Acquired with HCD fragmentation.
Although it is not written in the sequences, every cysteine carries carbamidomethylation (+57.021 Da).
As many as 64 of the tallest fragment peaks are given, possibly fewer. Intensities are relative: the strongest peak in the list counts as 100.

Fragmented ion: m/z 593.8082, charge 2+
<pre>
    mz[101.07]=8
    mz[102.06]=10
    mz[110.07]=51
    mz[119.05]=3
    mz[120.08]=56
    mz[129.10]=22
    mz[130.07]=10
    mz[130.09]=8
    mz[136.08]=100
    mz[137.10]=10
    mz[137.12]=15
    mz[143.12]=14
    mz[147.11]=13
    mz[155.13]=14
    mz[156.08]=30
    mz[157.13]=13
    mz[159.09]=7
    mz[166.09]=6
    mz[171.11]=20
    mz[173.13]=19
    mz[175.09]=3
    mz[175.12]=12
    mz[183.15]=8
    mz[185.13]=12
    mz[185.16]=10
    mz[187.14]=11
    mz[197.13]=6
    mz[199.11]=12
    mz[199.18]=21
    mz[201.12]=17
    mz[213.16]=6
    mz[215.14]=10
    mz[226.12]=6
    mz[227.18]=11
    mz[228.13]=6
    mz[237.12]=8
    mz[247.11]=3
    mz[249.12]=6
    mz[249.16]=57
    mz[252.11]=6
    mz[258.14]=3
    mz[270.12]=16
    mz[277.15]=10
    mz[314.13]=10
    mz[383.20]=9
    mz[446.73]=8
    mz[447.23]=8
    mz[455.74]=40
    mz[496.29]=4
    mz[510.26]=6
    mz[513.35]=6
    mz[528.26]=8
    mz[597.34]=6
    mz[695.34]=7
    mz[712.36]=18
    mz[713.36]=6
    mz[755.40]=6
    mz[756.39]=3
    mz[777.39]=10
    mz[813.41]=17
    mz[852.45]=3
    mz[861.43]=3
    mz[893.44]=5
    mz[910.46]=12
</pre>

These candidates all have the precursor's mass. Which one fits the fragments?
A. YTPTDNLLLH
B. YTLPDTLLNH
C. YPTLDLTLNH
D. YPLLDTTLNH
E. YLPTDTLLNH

E. Counting the matched b and y ions gives 1 for A, 6 for B, 5 for C, 4 for D and 10 for E.

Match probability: 0.99
Peak annotations: 156.08 -> y1 | 270.12 -> y2 | 383.20 -> y3 | 496.29 -> y4 | 597.34 -> y5 | 712.36 -> y6 | 813.41 -> y7 | 910.46 -> y8 | 455.74 -> y8++ | 277.15 -> b2 | 252.11 -> y2-H2O | 695.34 -> y6-NH3 | 893.44 -> y8-NH3 | 446.73 -> y8-H2O++ | 249.16 -> a2 | 171.11 -> PT-CO internal | 187.14 -> TL-CO internal | 197.13 -> TL-H2O internal | 199.11 -> PT internal | 199.18 -> LL-CO internal | 215.14 -> TL internal | 227.18 -> LL internal | 228.13 -> LN internal | 314.13 -> PTD internal | 528.26 -> PTDTL internal | 110.07 -> immonium H | 136.08 -> immonium Y | 447.23 -> y8-H2O++ isotope